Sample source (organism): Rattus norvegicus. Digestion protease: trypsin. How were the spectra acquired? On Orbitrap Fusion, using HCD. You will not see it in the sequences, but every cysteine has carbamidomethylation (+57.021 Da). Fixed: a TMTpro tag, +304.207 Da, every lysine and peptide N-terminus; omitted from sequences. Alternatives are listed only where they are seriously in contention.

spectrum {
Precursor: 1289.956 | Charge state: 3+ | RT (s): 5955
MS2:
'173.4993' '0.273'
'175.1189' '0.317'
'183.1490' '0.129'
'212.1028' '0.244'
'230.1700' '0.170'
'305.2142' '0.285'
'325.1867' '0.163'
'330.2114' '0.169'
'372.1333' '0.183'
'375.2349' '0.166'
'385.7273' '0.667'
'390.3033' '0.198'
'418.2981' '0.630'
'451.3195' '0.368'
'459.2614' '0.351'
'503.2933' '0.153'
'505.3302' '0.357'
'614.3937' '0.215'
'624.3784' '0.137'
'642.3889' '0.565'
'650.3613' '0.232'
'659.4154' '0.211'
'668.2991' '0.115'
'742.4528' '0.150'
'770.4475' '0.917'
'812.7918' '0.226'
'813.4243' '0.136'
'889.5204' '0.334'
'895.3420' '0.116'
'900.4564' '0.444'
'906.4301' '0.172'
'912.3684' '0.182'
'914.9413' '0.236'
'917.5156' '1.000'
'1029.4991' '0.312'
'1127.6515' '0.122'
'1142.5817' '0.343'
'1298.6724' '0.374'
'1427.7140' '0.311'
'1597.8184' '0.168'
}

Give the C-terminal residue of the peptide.
That is arginine (R).

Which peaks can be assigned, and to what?
y1 +R = 175.1189; y3 +SL = 375.2349; y4 +Q = 503.2933; y5 +F = 650.3613; y6 +Y = 813.4243; y7 +S = 900.4564; y8 +E = 1029.4991; y9 +L = 1142.5817; y11 +GV = 1298.6724; y12 +E = 1427.7140; y14 +GI = 1597.8184; b1 +I = 418.2981; b2 +S = 505.3302; b3 +H = 642.3889; b4 +Q = 770.4475; b4++ = 385.7273; b5 +F = 917.5156; b5++ = 459.2614; b7 +PL = 1127.6515; b13++ = 914.9413; b3-H2O = 624.3784; b13-NH3++ = 906.4301; a1 = 390.3033; a3 = 614.3937; a4 = 742.4528; a5 = 889.5204; internal PN = 212.1028; internal PLN = 325.1867; internal PNC = 372.1333; internal PLNNND = 668.2991; cleaved tag = 305.2142

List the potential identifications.
1. ISHQFPLNNNDEDPNCAGIEGVLESYFQSLR (0.99)

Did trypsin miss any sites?
The peptide contains none.

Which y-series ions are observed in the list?
y1, y3, y4, y5, y6, y7, y8, y9, y11, y12 and y14.

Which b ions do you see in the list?
b1, b2, b3, b4, b5, b7 and b13.

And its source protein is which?
Copine-9 (Cpne9, Q5BJS7), residues 365 to 395 (shared; other genes: 1).